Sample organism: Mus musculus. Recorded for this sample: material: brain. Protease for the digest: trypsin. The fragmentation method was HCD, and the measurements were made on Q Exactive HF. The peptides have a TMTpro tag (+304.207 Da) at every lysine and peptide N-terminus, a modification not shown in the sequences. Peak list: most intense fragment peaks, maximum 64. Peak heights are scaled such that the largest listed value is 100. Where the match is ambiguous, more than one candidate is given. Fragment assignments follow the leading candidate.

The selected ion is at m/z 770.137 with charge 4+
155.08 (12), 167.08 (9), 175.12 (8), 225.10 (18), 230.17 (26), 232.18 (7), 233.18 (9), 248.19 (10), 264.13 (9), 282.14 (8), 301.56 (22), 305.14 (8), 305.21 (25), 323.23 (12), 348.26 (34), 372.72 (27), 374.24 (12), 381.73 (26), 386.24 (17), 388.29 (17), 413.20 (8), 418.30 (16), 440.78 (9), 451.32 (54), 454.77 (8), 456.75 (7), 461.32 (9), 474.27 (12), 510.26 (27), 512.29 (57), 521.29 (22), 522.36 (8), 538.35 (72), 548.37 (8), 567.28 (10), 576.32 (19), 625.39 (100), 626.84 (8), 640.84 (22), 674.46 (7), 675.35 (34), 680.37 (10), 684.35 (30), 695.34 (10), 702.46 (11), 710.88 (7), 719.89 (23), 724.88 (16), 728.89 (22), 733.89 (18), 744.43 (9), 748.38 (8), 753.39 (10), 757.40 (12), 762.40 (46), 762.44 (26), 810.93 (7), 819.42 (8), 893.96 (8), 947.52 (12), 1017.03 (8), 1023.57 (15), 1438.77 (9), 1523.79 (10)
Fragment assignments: y1 451.32; y2 538.35; y3 625.39; y4 762.44; y4++ 381.73; y6 947.52; y6++ 474.27; y10++ 680.37; y11++ 728.89; y12++ 757.40; b1 461.32; b3 702.46; y4-H2O 744.43; y4-H2O++ 372.72; y11-H2O 1438.77; y11-H2O++ 719.89; b4-H3PO4++ 386.24; b5-H3PO4++ 454.77; b6-H3PO4 1023.57; b6-H3PO4++ 512.29; b7-H3PO4++ 576.32; b8-H3PO4++ 640.84; b9-H3PO4++ 684.35; b10-H3PO4++ 733.89; b11-H3PO4 1523.79; b11-H3PO4++ 762.40; b12-H3PO4++ 810.93; b16-H3PO4++ 1017.03; a3 674.46; int. GP 155.08; int. HS 225.10; int. PPS-H2O 264.13; int. PPS 282.14; int. PSLD 413.20; int. PPSLD 510.26; int. PPSLDG 567.28; tag ion 305.21
Sequence: RQLS(ph)HDQESVGPPSLDGQHSSK
Conf.: secure
Mods: phosphorylation on S4
Chemical formula: C114[13C]14H208N35[15N]4O46P
Intensity explained: 70%
Cleavages seen: 10 of 21
Protein: Rho GTPase-activating protein 21 (Arhgap21, Q6DFV3)
Location: 848-869
Protein's organism: Mus musculus
Stretches of unproven order: Q2-L3, S4-V10, P13-D16, G17-Q18